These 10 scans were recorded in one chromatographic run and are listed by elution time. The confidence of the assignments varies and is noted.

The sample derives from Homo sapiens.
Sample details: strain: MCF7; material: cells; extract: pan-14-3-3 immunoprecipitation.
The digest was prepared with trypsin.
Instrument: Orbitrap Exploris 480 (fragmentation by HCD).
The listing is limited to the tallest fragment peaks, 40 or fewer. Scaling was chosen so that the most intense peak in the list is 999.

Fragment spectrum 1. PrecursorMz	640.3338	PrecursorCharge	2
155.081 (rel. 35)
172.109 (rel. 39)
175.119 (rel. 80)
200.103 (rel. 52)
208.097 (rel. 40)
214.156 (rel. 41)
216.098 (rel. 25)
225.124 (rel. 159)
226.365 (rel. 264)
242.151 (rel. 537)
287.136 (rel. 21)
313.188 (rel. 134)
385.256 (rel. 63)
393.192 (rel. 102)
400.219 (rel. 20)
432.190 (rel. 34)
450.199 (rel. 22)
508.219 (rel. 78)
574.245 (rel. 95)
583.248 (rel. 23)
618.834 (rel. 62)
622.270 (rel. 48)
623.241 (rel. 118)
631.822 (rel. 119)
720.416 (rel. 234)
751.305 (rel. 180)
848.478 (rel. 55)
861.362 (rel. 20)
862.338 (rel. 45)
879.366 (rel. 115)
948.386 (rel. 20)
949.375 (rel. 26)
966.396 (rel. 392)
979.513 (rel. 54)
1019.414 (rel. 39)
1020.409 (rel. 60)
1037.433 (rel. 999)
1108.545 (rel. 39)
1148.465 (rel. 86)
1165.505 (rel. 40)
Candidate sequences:
- QATVFRC(cam)LER (prob. 65%)
Annotated peaks: 631.822 = p-NH3++ | 175.119 = y1 | 979.513 = y7 | 200.103 = b2 | 172.109 = a2 | 287.136 = y2-NH3 | 400.219 = b4
Likely co-fragmented peptide: IQASQQDDSMR, charge 2, m/z 639.79; its peaks: 242.151 = b2 | 313.188 = b3 | 393.192 = y3 | 508.219 = y4 | 623.241 = y5 | 751.305 = y6 | 879.366 = y7 | 966.396 = y8 | 1037.433 = y9

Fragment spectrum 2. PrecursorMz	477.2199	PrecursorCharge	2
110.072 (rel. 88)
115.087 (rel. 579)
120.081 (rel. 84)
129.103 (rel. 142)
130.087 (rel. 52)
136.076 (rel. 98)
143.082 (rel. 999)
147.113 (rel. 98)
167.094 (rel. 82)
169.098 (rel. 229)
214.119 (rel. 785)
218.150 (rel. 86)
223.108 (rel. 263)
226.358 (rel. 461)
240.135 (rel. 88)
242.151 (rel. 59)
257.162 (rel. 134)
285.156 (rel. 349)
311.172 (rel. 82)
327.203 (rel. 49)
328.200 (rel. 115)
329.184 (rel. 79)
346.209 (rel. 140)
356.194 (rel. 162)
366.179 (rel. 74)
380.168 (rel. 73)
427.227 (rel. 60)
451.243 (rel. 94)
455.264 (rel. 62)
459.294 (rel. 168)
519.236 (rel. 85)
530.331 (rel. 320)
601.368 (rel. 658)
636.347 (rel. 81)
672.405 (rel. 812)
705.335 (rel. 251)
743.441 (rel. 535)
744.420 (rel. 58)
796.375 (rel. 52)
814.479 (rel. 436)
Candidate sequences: no reliable match

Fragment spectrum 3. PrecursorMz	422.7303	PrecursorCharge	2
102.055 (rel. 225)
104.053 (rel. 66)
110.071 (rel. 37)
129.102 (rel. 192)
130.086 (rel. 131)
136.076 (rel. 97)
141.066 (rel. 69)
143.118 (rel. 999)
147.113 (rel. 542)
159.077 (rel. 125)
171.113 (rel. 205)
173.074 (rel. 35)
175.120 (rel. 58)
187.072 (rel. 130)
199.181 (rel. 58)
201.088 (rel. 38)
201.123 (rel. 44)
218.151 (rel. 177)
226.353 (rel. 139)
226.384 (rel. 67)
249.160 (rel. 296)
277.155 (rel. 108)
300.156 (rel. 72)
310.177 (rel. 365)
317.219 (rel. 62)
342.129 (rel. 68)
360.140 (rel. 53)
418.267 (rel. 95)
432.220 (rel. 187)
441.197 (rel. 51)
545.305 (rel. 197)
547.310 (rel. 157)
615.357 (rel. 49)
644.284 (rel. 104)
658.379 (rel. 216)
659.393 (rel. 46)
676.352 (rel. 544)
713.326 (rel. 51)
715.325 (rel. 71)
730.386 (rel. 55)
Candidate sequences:
- GELIQER (prob. 30%)
Annotated peaks: 102.055 = immonium E | 545.305 = y4 | 432.220 = y3 | 187.072 = b2 | 159.077 = a2 | 300.156 = b3 | 175.120 = y1

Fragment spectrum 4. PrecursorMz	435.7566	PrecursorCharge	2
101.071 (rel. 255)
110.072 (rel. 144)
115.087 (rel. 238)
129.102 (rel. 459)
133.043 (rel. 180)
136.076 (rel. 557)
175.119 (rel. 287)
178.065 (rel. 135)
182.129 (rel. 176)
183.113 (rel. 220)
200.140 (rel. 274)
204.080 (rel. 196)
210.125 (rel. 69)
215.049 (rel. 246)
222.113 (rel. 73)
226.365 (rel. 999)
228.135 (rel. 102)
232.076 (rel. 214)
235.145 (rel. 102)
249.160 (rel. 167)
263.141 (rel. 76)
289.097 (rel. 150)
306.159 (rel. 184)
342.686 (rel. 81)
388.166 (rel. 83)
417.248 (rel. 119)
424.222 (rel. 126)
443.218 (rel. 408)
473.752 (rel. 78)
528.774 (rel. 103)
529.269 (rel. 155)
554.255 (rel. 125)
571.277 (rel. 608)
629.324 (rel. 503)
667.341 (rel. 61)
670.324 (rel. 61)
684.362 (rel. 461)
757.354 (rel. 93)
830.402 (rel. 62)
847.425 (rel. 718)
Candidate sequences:
- KLPDLER (prob. 30%)
Annotated peaks: 629.324 = y5 | 175.119 = y1 | 306.159 = y5-H2O++ | 417.248 = y3

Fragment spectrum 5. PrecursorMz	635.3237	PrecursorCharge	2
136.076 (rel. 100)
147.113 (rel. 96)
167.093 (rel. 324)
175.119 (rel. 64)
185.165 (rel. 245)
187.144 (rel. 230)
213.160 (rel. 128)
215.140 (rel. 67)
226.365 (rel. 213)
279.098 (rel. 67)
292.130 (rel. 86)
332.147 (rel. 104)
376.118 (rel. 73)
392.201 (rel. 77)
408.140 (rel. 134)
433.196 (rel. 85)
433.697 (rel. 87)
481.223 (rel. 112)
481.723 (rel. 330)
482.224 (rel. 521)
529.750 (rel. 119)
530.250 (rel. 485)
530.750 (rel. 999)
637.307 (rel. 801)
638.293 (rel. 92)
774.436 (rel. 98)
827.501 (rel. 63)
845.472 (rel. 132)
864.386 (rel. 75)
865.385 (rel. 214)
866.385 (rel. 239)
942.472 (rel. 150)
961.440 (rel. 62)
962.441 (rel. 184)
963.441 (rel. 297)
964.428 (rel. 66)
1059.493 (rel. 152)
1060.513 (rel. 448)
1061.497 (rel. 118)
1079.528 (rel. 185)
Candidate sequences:
- LPPVQESQSER (prob. 30%)
Annotated peaks: 530.250 = y9++ | 481.723 = y8++ | 962.441 = y8 | 1059.493 = y9 | 175.119 = y1

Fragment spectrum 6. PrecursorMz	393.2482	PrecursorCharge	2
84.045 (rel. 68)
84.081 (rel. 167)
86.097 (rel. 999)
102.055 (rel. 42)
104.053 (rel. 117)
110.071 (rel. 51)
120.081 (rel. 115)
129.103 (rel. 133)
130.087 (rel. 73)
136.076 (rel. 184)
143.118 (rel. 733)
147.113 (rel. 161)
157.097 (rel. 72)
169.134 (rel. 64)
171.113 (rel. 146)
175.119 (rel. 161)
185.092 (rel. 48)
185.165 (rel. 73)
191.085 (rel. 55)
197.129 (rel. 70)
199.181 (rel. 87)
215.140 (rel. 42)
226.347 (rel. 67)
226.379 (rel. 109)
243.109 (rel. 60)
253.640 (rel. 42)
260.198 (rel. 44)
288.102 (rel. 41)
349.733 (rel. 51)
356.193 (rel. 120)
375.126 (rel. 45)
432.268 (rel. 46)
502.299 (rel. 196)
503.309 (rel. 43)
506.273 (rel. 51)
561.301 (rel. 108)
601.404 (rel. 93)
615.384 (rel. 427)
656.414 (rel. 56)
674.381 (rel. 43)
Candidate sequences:
- AVLQNLK (prob. 55%)
- GILGNAIK (prob. 5%)
Annotated peaks (first sequence): 86.097 = immonium L/I | 143.118 = a2 | 615.384 = y5 | 502.299 = y4 | 84.081 = immonium K-NH3 | 147.113 = y1 | 171.113 = b2 | 129.103 = y1-H2O | 356.193 = internal LQN | 130.087 = y1-NH3 | 84.045 = immonium Q-NH3 | 243.109 = internal QN | 260.198 = y2

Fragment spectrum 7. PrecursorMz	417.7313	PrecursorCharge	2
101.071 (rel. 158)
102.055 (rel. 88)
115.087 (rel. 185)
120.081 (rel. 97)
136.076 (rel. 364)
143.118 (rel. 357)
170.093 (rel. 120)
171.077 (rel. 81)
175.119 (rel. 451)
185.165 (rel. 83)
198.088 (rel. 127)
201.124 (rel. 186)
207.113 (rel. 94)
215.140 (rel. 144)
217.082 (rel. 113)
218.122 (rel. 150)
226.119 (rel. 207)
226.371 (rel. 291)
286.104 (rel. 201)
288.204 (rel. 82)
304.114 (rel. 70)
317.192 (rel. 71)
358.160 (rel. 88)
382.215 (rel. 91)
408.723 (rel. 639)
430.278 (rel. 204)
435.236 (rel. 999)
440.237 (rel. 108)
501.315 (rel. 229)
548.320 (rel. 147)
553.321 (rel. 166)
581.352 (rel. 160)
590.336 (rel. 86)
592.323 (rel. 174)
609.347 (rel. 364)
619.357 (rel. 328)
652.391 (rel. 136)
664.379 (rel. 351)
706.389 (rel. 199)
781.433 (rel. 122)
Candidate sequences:
- GASAM(ox)LLR (prob. 85%)
Annotated peaks: 408.723 = p-H2O++ | 175.119 = y1 | 619.357 = y5 | 706.389 = y6 | 101.071 = a2 | 548.320 = y4 | 198.088 = b3-H2O | 288.204 = y2

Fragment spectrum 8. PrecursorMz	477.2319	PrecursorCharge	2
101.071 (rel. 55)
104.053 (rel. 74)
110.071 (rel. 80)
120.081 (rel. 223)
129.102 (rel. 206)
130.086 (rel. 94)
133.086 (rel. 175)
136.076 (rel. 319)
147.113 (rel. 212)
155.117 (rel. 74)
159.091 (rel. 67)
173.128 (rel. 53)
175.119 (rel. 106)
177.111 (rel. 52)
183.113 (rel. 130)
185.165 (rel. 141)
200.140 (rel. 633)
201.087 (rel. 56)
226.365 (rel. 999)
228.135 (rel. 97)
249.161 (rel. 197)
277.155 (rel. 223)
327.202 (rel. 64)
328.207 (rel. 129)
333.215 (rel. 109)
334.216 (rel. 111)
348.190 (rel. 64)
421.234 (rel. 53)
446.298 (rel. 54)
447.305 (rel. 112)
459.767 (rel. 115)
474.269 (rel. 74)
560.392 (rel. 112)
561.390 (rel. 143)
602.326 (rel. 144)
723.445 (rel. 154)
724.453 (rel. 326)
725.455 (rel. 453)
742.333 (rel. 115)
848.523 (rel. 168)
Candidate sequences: no confident match

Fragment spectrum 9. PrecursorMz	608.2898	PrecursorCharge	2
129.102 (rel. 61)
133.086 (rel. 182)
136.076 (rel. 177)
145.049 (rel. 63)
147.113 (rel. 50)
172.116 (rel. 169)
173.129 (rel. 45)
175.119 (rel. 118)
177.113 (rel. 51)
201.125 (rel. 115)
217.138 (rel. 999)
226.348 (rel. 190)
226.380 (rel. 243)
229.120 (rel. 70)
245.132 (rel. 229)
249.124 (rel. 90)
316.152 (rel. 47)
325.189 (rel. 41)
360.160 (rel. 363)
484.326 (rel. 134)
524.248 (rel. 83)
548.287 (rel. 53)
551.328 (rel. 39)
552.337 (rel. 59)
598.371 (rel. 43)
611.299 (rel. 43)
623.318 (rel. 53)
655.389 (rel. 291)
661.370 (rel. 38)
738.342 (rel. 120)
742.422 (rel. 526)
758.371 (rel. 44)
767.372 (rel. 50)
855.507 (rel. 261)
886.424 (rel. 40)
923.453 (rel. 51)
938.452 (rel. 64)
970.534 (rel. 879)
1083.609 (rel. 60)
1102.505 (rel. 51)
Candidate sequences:
- ISEQFSAMFR (prob. 85%)
Annotated peaks: 175.119 = y1 | 201.125 = b2 | 1102.505 = y9 | 173.129 = a2 | 758.371 = y6 | 611.299 = y5 | 886.424 = y7
Likely co-fragmented peptide: MIDLSGNPVLR, charge 2, m/z 607.83; its peaks: 245.132 = b2 | 360.160 = b3 | 484.326 = y4 | 598.371 = y5 | 655.389 = y6 | 742.422 = y7 | 855.507 = y8 | 970.534 = y9

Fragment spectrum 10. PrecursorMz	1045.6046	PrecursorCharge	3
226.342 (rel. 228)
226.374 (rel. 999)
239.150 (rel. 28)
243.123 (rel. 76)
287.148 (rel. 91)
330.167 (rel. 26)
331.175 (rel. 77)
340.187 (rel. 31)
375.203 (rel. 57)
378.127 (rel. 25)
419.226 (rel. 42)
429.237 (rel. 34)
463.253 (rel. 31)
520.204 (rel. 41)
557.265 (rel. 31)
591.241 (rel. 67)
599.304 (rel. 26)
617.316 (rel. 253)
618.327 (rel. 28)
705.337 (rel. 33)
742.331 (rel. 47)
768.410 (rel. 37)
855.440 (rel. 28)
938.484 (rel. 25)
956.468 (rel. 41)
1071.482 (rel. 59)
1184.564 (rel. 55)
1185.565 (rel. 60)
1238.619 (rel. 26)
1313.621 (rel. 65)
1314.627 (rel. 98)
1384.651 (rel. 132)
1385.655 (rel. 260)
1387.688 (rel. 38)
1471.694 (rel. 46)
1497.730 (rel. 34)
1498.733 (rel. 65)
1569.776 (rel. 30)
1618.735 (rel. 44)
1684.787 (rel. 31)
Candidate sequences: not identified
Several fragments fit a peptide of similar m/z: AAFDDAIAELDTLSEESYK, charge 2, m/z 1044.49; its peaks: 520.204 = b5 | 591.241 = b6 | 742.331 = y6 | 1071.482 = y9 | 1184.564 = y10 | 1384.651 = y12 | 1497.730 = y13